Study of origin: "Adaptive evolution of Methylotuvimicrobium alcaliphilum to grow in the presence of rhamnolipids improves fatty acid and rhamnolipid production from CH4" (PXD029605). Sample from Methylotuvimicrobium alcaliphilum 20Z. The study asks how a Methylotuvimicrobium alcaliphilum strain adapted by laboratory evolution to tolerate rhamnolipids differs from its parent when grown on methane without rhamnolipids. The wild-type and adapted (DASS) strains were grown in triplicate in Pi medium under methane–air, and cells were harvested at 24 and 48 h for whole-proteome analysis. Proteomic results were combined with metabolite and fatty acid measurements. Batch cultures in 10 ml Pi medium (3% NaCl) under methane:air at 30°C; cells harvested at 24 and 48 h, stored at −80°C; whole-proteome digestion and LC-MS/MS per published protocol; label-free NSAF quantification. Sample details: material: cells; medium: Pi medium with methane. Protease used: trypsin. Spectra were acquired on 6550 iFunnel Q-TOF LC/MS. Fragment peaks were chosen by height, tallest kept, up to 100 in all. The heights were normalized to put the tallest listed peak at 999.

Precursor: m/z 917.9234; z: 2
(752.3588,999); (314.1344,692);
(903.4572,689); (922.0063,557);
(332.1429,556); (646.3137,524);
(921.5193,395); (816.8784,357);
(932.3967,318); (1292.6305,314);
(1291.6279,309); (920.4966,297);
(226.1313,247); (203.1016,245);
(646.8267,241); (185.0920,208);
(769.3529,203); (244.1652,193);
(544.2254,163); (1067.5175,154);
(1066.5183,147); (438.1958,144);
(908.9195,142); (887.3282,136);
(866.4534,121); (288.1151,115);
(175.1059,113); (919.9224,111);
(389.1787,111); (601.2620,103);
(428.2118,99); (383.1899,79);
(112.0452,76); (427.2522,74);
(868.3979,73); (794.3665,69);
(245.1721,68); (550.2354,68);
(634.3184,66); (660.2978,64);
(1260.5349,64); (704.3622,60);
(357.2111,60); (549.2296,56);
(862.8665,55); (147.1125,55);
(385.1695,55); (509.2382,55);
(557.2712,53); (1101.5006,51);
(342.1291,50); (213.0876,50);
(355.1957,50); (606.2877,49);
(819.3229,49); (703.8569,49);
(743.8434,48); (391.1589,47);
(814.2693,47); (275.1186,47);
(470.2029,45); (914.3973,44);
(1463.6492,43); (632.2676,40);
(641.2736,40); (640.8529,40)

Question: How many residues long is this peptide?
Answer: Residue count: 16.

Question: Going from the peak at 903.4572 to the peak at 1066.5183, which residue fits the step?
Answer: With a residue mass of 163.0633, tyrosine (Y) matches the gap of 163.0611.

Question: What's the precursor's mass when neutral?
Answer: The m/z less the proton mass (1.00728), all multiplied by 2, is 1833.832 Da.

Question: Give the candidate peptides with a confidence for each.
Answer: TTEPDPQYPATNFEPK - firm, 99%

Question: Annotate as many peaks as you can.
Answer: 147.1125 y1, 175.1059 a2, 185.0920 b2-18, 203.1016 b2, 213.0876 int PD, 244.1652 y2, 314.1344 b3-18, 332.1429 b3, 342.1291 int EPD, 355.1957 y3-18, 389.1787 int PQY, 391.1589 int NFE, 438.1958 int PDPQ, 544.2254 b5, 557.2712 int PQYPA, 601.2620 int PDPQY, 634.3184 y5, 641.2736 b6, 646.3137 y11^2, 660.2978 int PATNFE, 743.8434 y13-17^2, 752.3588 y13^2, 816.8784 y14^2, 903.4572 y8, 908.9195 prec-18^2, 932.3967 b8, 1066.5183 y9, 1067.5175 y9 iso1, 1291.6279 y11, 1292.6305 y11 iso1